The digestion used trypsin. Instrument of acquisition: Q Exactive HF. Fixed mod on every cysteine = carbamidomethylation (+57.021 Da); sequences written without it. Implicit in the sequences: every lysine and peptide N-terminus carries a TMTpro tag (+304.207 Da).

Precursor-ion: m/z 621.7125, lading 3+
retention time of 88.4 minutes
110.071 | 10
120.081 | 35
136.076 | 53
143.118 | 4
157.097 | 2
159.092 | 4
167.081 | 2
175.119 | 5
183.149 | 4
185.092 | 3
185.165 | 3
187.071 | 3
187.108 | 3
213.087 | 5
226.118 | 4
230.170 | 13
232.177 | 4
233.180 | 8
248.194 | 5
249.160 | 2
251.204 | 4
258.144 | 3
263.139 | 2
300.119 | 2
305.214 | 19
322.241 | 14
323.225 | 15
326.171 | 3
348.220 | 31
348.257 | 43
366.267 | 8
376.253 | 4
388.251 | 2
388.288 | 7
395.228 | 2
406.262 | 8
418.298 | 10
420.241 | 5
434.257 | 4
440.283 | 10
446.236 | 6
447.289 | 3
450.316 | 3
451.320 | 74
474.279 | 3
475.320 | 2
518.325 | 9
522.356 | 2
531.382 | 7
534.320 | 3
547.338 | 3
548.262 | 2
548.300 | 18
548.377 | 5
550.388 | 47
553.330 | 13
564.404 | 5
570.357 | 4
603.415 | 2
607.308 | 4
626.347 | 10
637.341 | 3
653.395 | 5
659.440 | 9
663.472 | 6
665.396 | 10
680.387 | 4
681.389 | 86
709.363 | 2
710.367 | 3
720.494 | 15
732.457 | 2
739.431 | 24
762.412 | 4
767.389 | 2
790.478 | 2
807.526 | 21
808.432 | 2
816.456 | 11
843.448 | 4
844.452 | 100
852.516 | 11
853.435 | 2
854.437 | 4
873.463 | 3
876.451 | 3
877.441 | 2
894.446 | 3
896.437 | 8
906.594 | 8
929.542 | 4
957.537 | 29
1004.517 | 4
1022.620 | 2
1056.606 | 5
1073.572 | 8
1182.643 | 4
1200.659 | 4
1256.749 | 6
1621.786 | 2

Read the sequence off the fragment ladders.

The precursor's neutral mass is 1862.116 Da, given m/z 621.7125 and charge 3+.

y series from the C-terminal end, starting value H2O + H+ (19.018):
y1 451.320: +432.302 = K(+304.21)
y2 550.388: +99.068 = V
y3 663.472: +113.084 = L/I
y4 720.494: +57.022 = G
y5 807.526: +87.032 = S
y6 906.594: +99.068 = V
How far from the last y ion to MH+? 956.53 = a stretch of undetermined residues

b ladder as read from the N-terminus, with a proton (1.007) as the base:
b1 406.262: +405.255 = T with the terminal +304.21
b2 553.330: +147.068 = F
b3 681.389: +128.059 = Q
b4 844.452: +163.063 = Y
b5 957.537: +113.085 = L/I
b6 1056.606: +99.069 = V
b8 1200.659: +144.053 = a gap that fits G + S (order open)
Going from the last b ion to the whole peptide (MH+ minus water): 644.45 = a stretch of undetermined residues

The peptide in the match is TFQYIVSGIVK, at 1862.116 Da by calculation. The steps do not tell L from I, so the letters chosen there are not shown by the ladders.

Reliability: confident
Peak identities: 451.320 y1 | 550.388 y2 | 663.472 y3 | 720.494 y4 | 807.526 y5 | 906.594 y6 | 406.262 b1 | 553.330 b2 | 681.389 b3 | 844.452 b4 | 957.537 b5 | 1056.606 b6 | 1200.659 b8 | 1182.643 b8-H2O | 653.395 a3 | 816.456 a4 | 929.542 a5 | 187.108 internal VS | 258.144 internal SGI | 120.081 imm. F | 136.076 imm. Y | 305.214 whole tag